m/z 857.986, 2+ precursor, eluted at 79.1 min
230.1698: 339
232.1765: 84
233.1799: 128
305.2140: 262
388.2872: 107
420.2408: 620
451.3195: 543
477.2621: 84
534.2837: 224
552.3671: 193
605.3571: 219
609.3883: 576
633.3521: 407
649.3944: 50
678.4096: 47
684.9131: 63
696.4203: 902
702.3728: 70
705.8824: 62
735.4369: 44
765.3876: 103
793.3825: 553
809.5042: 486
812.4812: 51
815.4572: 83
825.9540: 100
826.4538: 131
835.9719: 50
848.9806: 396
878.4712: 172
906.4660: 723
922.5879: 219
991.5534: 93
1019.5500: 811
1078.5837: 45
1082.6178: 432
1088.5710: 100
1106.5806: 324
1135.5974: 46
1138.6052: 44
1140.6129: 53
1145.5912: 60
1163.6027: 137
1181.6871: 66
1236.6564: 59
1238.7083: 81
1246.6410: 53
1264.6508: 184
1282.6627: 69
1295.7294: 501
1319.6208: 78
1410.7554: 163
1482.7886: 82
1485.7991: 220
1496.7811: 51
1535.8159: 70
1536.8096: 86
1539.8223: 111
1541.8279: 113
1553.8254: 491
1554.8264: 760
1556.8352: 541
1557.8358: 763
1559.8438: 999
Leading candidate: [TMTpro]-DGGVC[Carbamidomethyl]LLSGTK[TMTpro] - very strong
Elemental formula: C61[13C]14H129N15[15N]4O23S | Bond coverage: 10 of 10 | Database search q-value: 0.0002 | From protein: Cation-independent mannose-6-phosphate receptor (IGF2R, P11717) | Protein positions: 1852-1862 | Measured neutral mass: 1713.957 Da | Order taken from the database: none
Annotated peaks:
305.2140: intact tag
420.2408: b_1
451.3195: y_1
477.2621: b_2
534.2837: b_3
552.3671: y_2
605.3571: a_4
609.3883: y_3
633.3521: b_4
678.4096: y_4-H2O
696.4203: y_4
765.3876: a_5
793.3825: b_5
809.5042: y_5
848.9806: parent-H2O 2+
878.4712: a_6
906.4660: b_6
922.5879: y_6
991.5534: a_7
1019.5500: b_7
1078.5837: a_8
1082.6178: y_7
1088.5710: b_8-H2O
1106.5806: b_8
1145.5912: b_9-H2O
1163.6027: b_9
1181.6871: y_8
1236.6564: a_10
1238.7083: y_9
1246.6410: b_10-H2O
1264.6508: b_10
1295.7294: y_10

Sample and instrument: The sample was obtained from Homo sapiens. Experimental condition: strain: GSC456; material: glioblastoma stem cells; health: glioblastoma; fraction: 04. The sample was digested using trypsin. Mass spectrometer Orbitrap Fusion Lumos, fragmentation HCD.